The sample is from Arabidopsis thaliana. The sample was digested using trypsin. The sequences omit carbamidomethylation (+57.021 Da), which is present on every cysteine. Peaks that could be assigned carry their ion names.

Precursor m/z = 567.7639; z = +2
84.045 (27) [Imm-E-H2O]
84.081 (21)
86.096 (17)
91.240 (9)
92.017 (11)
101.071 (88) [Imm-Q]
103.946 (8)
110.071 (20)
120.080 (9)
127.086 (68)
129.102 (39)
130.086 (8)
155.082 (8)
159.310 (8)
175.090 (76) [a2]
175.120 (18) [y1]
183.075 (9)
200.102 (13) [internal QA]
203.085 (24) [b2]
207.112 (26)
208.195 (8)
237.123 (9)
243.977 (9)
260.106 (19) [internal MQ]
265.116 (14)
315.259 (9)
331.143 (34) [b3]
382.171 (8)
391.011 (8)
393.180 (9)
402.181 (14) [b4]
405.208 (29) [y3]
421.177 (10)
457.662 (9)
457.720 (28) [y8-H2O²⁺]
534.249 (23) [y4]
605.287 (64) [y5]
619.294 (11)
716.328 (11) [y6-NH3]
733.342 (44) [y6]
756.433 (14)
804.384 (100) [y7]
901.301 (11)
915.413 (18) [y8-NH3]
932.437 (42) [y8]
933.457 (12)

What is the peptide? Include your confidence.
AMQAQAETER - high, 99%

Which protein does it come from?
(thale cress) hypothetical protein (AT9943_LOCUS9955, A0A7G2ELM8), residues 1338 to 1347; the same sequence is also encoded elsewhere (other genes: 4).

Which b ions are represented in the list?
b2, b3 and b4.